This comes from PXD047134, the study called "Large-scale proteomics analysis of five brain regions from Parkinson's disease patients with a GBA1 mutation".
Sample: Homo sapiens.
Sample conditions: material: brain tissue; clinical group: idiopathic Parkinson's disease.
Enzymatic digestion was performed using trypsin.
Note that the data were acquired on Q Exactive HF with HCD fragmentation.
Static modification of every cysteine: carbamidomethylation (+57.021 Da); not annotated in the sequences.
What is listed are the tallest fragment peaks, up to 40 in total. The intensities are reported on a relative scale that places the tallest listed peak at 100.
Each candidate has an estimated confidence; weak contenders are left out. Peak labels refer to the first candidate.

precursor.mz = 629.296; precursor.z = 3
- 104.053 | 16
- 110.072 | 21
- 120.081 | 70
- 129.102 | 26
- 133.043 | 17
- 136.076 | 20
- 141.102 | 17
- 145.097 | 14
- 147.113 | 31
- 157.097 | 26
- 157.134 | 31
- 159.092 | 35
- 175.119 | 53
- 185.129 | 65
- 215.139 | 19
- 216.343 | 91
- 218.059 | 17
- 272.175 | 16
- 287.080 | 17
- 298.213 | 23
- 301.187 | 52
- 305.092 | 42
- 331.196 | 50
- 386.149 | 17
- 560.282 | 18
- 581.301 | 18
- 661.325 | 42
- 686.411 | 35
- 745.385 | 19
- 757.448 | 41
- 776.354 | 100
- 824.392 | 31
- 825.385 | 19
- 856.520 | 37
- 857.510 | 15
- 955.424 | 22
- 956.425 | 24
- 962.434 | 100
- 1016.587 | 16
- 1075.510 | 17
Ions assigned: 175.119 y1+ +R | 581.301 y4+ +YKD | 824.392 y6+ +NE | 955.424 y7+ +M | 157.097 a2+ | 104.053 Imm-M | 120.081 Imm-F | 136.076 Imm-Y | 956.425 y7+ 13C
Call: PSGQATEFIMNEYKDR
Assignment confidence: moderate
Precursor neutral mass: 1884.866 Da